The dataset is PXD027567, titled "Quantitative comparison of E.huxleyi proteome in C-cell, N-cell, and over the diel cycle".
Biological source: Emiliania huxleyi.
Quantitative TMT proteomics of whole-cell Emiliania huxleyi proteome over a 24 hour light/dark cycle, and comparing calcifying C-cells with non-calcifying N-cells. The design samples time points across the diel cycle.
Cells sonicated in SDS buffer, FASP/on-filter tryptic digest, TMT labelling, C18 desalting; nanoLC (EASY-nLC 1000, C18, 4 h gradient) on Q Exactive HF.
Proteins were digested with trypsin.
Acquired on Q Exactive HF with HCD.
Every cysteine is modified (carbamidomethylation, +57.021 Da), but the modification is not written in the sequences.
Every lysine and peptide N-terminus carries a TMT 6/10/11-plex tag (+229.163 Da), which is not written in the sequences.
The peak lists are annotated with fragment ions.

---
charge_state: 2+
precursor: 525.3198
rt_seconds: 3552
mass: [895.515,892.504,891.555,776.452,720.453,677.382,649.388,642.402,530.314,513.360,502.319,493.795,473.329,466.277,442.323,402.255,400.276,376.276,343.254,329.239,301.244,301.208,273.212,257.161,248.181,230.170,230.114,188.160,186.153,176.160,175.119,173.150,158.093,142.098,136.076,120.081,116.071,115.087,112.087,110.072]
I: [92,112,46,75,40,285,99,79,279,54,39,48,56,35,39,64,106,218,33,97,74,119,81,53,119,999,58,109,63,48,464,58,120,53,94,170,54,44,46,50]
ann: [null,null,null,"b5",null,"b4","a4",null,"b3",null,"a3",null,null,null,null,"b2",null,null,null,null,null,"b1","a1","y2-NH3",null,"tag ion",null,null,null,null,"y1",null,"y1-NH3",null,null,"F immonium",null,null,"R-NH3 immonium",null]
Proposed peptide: ATQFVVR (99%)
Mods: only the fixed ones
Formula: C45[13C]4H81N12[15N]O12
Monoisotopic mass: 1048.6232 Da
Precursor neutral mass: 1048.625 Da
Residues whose order the peaks leave open: none